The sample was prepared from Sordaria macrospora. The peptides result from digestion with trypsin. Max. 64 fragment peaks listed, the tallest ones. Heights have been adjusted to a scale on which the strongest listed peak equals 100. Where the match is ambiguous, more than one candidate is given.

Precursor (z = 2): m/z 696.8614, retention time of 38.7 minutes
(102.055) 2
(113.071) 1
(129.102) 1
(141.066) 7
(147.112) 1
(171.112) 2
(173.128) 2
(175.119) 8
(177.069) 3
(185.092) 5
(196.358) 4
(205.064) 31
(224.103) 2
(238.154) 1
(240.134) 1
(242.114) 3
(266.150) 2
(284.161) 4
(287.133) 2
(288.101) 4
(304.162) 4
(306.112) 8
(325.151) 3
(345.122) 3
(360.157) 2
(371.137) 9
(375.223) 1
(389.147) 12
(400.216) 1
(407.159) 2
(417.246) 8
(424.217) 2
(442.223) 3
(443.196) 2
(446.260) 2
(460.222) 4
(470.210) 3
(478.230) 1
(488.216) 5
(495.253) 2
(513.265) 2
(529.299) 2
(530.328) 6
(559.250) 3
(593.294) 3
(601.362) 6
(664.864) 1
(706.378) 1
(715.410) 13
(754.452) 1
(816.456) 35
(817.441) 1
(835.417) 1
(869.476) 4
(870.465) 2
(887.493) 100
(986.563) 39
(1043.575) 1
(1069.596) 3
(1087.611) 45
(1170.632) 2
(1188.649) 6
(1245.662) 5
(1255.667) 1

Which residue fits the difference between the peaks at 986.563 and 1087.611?
The gap amounts to 101.048; the matching residue is threonine (T) at residue mass 101.048.

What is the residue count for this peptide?
13 amino acid residues.

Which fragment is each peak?
102.06 [Imm-E]; 141.07 [b2-64]; 175.12 [y1]; 177.07 [a2]; 205.06 [b2]; 242.11 [b3-64]; 287.13 [y2-17]; 288.10 [b3-18]; 304.16 [y2]; 306.11 [b3]; 389.15 [b4-18]; 400.22 [y3-17]; 407.16 [b4]; 417.25 [y3]; 488.22 [b5-18]; 513.27 [b6-64]; 530.33 [y4]; 559.25 [b6-18]; 601.36 [y5]; 664.86 [precursor-64^2]; 715.41 [y6]; 816.46 [y7]; 869.48 [y8-18]; 870.47 [y8-17]; 887.49 [y8]; 986.56 [y9]; 1069.60 [y10-18]; 1087.61 [y10]; 1188.65 [y11]

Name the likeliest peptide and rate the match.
{"M(+15.99)GTTVATNALLER": "secure, 99%"}
Probably co-isolated: LGPFQHANSDGEEIM(+15.99)AVEK (3+, m/z 696.66): 147.11 [y1]; 171.11 [b2]; 375.22 [y3]; 446.26 [y4]; 593.29 [y5]; 706.38 [y6]; 835.42 [y7]